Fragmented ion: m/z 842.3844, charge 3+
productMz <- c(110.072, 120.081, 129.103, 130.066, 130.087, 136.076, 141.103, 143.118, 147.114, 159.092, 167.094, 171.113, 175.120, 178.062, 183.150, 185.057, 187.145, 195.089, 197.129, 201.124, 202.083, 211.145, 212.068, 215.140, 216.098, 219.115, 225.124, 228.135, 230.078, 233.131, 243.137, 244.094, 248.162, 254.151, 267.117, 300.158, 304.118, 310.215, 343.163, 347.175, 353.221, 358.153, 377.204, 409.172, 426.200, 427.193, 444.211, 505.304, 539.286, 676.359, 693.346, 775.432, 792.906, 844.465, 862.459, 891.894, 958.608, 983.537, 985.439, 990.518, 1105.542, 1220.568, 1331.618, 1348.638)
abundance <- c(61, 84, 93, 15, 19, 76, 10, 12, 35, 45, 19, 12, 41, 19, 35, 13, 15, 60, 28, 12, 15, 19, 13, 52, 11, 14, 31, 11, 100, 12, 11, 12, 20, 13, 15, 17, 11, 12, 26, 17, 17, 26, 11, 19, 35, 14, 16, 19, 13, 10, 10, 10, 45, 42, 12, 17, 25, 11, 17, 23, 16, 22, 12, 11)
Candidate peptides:
- DNLTLWTSDMQDDGADEIKETK (99%)
Modifications: none
Chemical formula: C105H165N27O43S
Matched intensity: 37%
Backbone bonds with an ion: 13 of 21
Measured neutral mass: 2524.131 Da
What each peak is:
230.078	b2+
129.103	y1-H2O+
159.092	imm(W)
426.200	b4-H2O+
147.114	y1+
343.163	b3+
990.518	y9+
1220.568	y11+
248.162	y2+
505.304	y4+
130.087	y1-NH3+
891.894	y16++
444.211	b4+
1105.542	y10+
202.083	a2+
212.068	b2-H2O+
539.286	b5-H2O+
862.459	y7+
244.094	int(DGA)
304.118	int(TSD)
1348.638	y12+
377.204	y3+

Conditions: Cleaved with trypsin. MS/MS fragmentation: HCD.